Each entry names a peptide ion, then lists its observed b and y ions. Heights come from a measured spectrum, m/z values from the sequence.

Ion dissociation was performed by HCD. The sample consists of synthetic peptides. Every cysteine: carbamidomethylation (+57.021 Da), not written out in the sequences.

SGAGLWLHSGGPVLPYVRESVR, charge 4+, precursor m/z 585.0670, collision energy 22
145.061 23 b2
216.098 14 b3
273.119 5 b4
386.203 9 b5
438.922 8 y11+++
503.277 7 y8++
551.634 7 y15+++
559.819 3 y9++
572.283 6 b6
589.328 13 y16+++
646.363 13 y5
651.355 46 y17+++
657.880 5 y11++
685.367 4 b7
689.050 16 y18+++
708.057 100 y19+++
731.736 53 y20+++
750.743 12 y21+++
758.418 7 y14++

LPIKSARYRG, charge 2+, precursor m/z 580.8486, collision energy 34
211.144 35 b2
324.228 5 b3
395.204 6 y3
419.238 10 y7++
475.780 7 y8++
524.307 100 y9++
543.333 21 b9++
709.374 10 y6
837.469 10 y7
950.553 8 y8

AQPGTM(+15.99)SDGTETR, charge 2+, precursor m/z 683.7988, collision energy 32
200.103 11 b2
276.167 7 y2
563.278 8 y5
584.251 100 y11++
678.305 4 y6
765.337 9 y7
912.373 4 y8
1013.420 3 y9
1070.442 6 y10
1167.495 25 y11

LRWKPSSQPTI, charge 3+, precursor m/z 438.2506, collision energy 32
132.102 100 y1
233.150 18 y2
270.192 48 b2
292.687 9 b4++
330.202 8 y3
341.213 21 b5++
384.729 11 b6++
428.245 33 b7++
456.272 33 b3
492.275 88 b8++
540.801 15 b9++
584.367 91 b4
591.325 15 b10++
681.419 8 b5
768.452 6 b6
855.484 8 b7
983.542 26 b8

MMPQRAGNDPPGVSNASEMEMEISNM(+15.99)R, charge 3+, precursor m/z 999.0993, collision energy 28
175.119 6 y1
263.088 10 b2
322.154 3 y2
436.197 11 y3
523.229 31 y4
549.745 3 b10++
626.782 6 b12++
636.313 17 y5
644.301 4 b5
676.316 9 b13++
715.338 3 b6
719.832 4 b14++
765.356 22 y6
812.372 15 b16++
855.888 5 b17++
886.402 20 b8
896.396 26 y7
920.409 8 b18++
949.408 6 y17++
985.930 4 b19++
997.934 48 y18++
1001.429 100 b9
1025.439 27 y8
1050.451 6 b20++
1098.482 10 b10
1156.479 22 y9
1180.492 3 b22++
1252.556 5 b12
1254.549 6 y23++
1285.522 12 y10
1351.625 10 b13
1367.105 11 y25++
1372.554 23 y11
1438.657 3 b14
1443.591 7 y12
1557.634 4 y13
1644.666 9 y14

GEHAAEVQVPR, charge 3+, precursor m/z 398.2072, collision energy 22
136.589 6 y2++
175.119 10 y1
186.124 4 y3++
250.153 10 y4++
272.172 79 y2
298.127 6 b6++
299.687 12 y5++
324.130 4 b3
347.661 23 b7++
371.240 97 y3
395.167 7 b4
411.691 25 b8++
461.225 4 b9++
466.204 13 b5
499.299 100 y4
595.247 90 b6
598.367 8 y5
694.315 38 b7
822.374 22 b8

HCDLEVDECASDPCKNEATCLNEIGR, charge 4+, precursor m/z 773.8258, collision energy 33
175.119 15 y1
232.140 34 y2
298.097 26 b2
328.129 3 b5++
345.224 41 y3
351.201 3 y6++
377.663 8 b6++
413.124 17 b3
431.216 5 y7++
435.177 5 b7++
474.267 29 y4
481.740 5 y8++
499.698 11 b8++
526.208 37 b4
554.596 2 y14+++
579.713 3 b9++
588.310 99 y5
655.250 100 b5
658.748 2 b11++
687.265 10 b17+++
701.394 60 y6
702.849 9 y12++
744.626 3 b19+++
754.319 70 b6
782.864 6 y13++
831.390 62 y14++
861.425 54 y7
869.346 63 b7
888.904 4 y15++
932.402 12 y24+++
932.420 12 y16++
962.472 60 y8
965.872 14 b16++
967.938 15 y17++
998.388 42 b8
1030.393 14 b17++
1033.510 24 y9
1047.954 6 y18++
1065.912 3 b18++
1112.475 2 y19++
1158.419 8 b9
1162.552 9 y10
1169.989 2 y20++
1229.456 7 b10
1276.595 15 y11
1316.488 2 b11
1404.690 4 y12
1431.515 20 b12

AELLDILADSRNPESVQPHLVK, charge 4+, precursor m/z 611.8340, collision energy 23
147.113 5 y1
201.087 100 b2
246.181 3 y2
297.192 4 y5++
314.171 55 b3
359.265 2 y3
361.221 2 y6++
378.549 1 y10+++
410.756 2 y7++
427.255 12 b4
454.272 3 y8++
496.324 1 y4
497.607 7 y13+++
535.950 5 y14+++
542.282 11 b5
559.629 16 y15+++
567.319 9 y10++
593.377 25 y5
597.323 30 y16+++
599.327 3 b11++
624.341 3 y11++
635.018 15 y17+++
655.366 9 b6
656.349 6 b12++
673.360 39 y18+++
702.391 2 y12++
704.875 12 b13++
711.055 36 y19+++
721.436 6 y6
745.907 7 y13++
748.750 45 y20+++
768.450 3 b7
769.396 2 b14++
791.764 3 y21+++
803.421 16 y14++
812.912 2 b15++
820.504 3 y7
838.939 37 y15++
895.481 23 y16++
907.536 8 y8
952.023 3 y17++
1009.537 12 y18++
1066.079 2 y19++

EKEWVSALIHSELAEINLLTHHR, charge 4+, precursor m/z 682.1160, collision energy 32
175.119 39 y1
225.122 16 y3++
258.145 12 b2
275.646 14 y4++
312.178 53 y2
332.188 21 y5++
387.187 39 b3
445.751 15 y7++
449.237 46 y3
502.293 20 y8++
550.284 100 y4
557.297 21 y14+++
602.333 18 y10++
656.366 12 y17+++
663.369 98 y5
685.376 56 y18+++
705.357 22 b12++
718.399 36 y19+++
723.397 25 y12++
766.913 64 y13++
776.453 56 y6
780.425 28 y20+++
797.417 32 b14++
823.440 22 y21+++
835.442 93 y14++
861.938 50 b15++
890.495 53 y7
891.984 32 y15++
975.502 31 b17++
1003.580 13 y8
1027.561 56 y18++
1077.095 16 y19++
1132.622 16 y9
1203.659 18 y10